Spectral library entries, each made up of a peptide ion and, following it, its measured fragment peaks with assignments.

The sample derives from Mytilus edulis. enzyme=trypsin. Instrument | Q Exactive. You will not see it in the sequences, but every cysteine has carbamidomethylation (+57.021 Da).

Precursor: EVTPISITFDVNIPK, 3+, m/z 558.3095
120.08=100 F immonium,
123.08=6,
129.10=38 y1-18,
130.06=5,
130.09=8 y1-17,
132.08=4,
136.08=7,
142.80=3,
143.12=5,
147.11=12 y1,
159.09=7,
171.11=5,
173.13=6,
175.12=7,
183.11=22,
183.15=35 internal PI-28,
187.11=6,
200.14=6,
201.12=35 a2,
205.83=4,
211.11=4 b2-18,
211.14=12 internal PI,
214.12=6 internal VN,
221.13=25,
226.15=10 y2-18,
228.13=5,
229.12=7 b2,
235.11=5 internal FD-28,
244.16=80 y2,
259.14=5,
263.10=11 internal FD,
264.14=8,
280.17=34 internal VTP-18,
298.18=31 internal VTP,
305.16=5,
312.15=13 b3-18,
329.15=23 internal DVN,
357.25=6 y3,
362.17=6 internal FDV,
364.15=19 internal TFD,
409.21=6 b4-18,
475.44=5,
476.21=13 internal FDVN,
494.29=11,
512.30=9 internal PISIT,
517.19=7,
537.28=7,
570.36=22 y5,
589.29=7,
609.33=6 b6-18,
621.78=9,
626.21=9,
647.29=5,
685.39=42 y6,
832.45=23 y7,
910.44=29,
933.50=12 y8,
1231.68=7
Probability correct: 99%